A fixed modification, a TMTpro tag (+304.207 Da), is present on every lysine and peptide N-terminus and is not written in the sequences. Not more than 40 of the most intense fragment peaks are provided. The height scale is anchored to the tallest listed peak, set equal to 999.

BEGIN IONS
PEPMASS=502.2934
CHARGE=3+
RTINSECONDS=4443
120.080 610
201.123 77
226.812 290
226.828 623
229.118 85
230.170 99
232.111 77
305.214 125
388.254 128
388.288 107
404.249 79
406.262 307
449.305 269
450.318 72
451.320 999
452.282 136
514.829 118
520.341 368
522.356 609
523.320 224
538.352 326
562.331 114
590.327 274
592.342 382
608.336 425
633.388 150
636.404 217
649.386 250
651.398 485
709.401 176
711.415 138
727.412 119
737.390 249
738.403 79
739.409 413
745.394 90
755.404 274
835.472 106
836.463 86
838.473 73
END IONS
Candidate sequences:
* TW[+15.9949]FVEAK 75%
Explained peaks: 120.080 is immonium F, 201.123 is int VE-CO, 229.118 is int VE, 305.214 is intact tag, 406.262 is b1, 451.320 is y1, 522.356 is y2, 590.327 is b2-H2O, 608.336 is b2, 633.388 is y3-H2O, 651.398 is y3, 727.412 is a3, 737.390 is b3-H2O, 755.404 is b3, 836.463 is b4-H2O

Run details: The proteins were cleaved with trypsin. Acquisition was done on Orbitrap Fusion Lumos.